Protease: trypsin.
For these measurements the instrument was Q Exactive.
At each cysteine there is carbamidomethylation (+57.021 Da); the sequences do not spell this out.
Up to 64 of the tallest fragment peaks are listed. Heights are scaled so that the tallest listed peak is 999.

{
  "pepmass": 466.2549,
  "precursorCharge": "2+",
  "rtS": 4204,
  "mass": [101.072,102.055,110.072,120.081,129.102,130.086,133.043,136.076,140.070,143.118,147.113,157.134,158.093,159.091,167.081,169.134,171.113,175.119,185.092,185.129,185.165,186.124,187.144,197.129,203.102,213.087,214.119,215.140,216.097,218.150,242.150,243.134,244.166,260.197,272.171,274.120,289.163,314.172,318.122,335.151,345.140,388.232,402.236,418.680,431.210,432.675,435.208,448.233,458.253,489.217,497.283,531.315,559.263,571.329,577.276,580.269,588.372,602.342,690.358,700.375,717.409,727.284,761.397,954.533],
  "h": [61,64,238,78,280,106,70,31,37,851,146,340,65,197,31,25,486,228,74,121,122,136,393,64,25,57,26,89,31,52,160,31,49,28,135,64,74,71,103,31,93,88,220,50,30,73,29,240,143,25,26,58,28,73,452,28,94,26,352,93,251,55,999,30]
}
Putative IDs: {"AVALELCR": "99%"}
Modified residues: only the fixed ones; Calculated monoisotopic mass: 930.4957 Da; Share of listed intensity explained: 55%; Precursor neutral mass: 930.495 Da; Order not fixed by the main ion series: A1-V2
Identified fragments: Imm-E at 102.055 | Imm-C(cam) at 133.043 | a2 at 143.118 | int AL-CO at 157.134 | y1-NH3 at 158.093 | b2 at 171.113 | y1 at 175.119 | int AL at 185.129 | int LE-CO at 215.140 | b3 at 242.150 | int LE at 243.134 | int LC at 274.120 | int ALE at 314.172 | y2-NH3 at 318.122 | y2 at 335.151 | y3-NH3 at 431.210 | y3 at 448.233 | y4-H2O at 559.263 | y4 at 577.276 | y5 at 690.358 | y6 at 761.397